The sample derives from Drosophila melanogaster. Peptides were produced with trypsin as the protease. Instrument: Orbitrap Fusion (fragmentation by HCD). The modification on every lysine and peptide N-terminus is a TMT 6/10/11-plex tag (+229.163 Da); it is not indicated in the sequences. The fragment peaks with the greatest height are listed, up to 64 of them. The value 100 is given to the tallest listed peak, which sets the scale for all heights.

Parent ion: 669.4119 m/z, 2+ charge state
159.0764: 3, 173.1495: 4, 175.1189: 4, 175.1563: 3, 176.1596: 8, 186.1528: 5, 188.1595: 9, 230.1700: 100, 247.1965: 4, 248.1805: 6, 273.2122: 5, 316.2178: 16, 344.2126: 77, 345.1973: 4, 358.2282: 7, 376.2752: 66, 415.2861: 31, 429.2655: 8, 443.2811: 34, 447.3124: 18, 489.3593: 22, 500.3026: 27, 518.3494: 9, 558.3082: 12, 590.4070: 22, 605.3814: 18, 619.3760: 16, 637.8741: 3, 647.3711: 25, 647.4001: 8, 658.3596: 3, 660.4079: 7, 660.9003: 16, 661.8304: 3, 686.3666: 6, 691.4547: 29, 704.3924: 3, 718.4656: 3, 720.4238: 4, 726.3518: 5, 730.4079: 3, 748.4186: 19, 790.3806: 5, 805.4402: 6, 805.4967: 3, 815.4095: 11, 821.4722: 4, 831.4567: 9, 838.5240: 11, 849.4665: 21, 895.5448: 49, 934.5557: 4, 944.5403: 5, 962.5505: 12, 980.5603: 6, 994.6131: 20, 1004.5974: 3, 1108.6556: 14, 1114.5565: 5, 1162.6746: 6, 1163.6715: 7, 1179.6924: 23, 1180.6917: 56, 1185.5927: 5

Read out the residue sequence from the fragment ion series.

Charge 2+ and m/z 669.4119 put the neutral mass of the precursor at 1336.809 Da.

The y ions, taken from the C-terminus, build up from water plus a proton (19.018):
y1 376.2752: +357.2574 = K(+229.16)
y2 489.3593: +113.0841 = L/I
y3 590.4070: +101.0477 = T
y4 691.4547: +101.0477 = T
y5 838.5240: +147.0693 = F
y6 895.5448: +57.0208 = G
y7 994.6131: +99.0683 = V
Whole peptide (MH+) minus the last y ion: 343.20 = N with the terminal +229.16

b ladder (N-terminus first), start = proton (1.007):
b1 344.2126: +343.2053 = N with the terminal +229.16
b2 443.2811: +99.0685 = V
b3 500.3026: +57.0215 = G
b4 647.3711: +147.0685 = F
b5 748.4186: +101.0475 = T
b6 849.4665: +101.0479 = T
b7 962.5505: +113.0840 = L/I
Gap between the last b ion and the whole peptide (MH+, less water): 357.26 = K(+229.16)

The peptide matched here is NVGFTTLK; its mass is calculated as 1336.812 Da. Note that the steps do not separate L from I.

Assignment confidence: very strong
Fragment ions: 230.1700 -> tag ion, 344.2126 -> b1, 376.2752 -> y1, 895.5448 -> y6, 443.2811 -> b2, 415.2861 -> a2, 691.4547 -> y4, 500.3026 -> b3, 647.3711 -> b4, 590.4070 -> y3, 489.3593 -> y2, 849.4665 -> b6, 994.6131 -> y7, 748.4186 -> b5, 316.2178 -> a1, 619.3760 -> a4, 660.9003 -> prec-NH3++, 962.5505 -> b7, 838.5240 -> y5, 831.4567 -> b6-H2O, 660.4079 -> prec-H2O++, 944.5403 -> b7-H2O, 720.4238 -> a5, 821.4722 -> a6, 934.5557 -> a7, 730.4079 -> b5-H2O